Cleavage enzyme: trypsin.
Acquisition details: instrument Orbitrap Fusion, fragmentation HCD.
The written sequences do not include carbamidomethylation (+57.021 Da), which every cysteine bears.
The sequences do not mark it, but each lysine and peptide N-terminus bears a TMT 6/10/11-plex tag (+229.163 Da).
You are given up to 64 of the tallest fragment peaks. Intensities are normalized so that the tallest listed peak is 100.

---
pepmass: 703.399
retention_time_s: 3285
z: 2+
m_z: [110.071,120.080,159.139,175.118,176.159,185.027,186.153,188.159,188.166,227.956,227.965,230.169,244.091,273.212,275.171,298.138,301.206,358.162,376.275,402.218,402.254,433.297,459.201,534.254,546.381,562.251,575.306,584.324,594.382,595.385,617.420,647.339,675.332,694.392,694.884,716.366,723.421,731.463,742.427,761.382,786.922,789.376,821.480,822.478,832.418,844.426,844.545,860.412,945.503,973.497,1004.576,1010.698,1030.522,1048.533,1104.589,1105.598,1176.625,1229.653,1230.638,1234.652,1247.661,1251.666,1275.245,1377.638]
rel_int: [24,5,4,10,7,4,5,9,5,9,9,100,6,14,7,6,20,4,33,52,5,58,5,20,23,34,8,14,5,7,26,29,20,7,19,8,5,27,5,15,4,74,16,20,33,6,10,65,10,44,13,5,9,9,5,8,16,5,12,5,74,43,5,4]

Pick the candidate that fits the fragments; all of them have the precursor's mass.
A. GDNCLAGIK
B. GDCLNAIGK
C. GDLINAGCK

Answer: B
Counting the matched b and y ions gives 8 for A, 14 for B and 5 for C.

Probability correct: 0.99
Assignments: 376.275 -> y1, 433.297 -> y2, 546.381 -> y3, 617.420 -> y4, 731.463 -> y5, 844.545 -> y6, 1004.576 -> y7, 402.218 -> b2, 562.251 -> b3, 675.332 -> b4, 789.376 -> b5, 860.412 -> b6, 973.497 -> b7, 1030.522 -> b8, 534.254 -> a3, 647.339 -> a4, 761.382 -> a5, 832.418 -> a6, 945.503 -> a7, 694.392 -> precursor-H2O++, 694.884 -> precursor-NH3++, 459.201 -> int. CLNA, 230.169 -> cleaved tag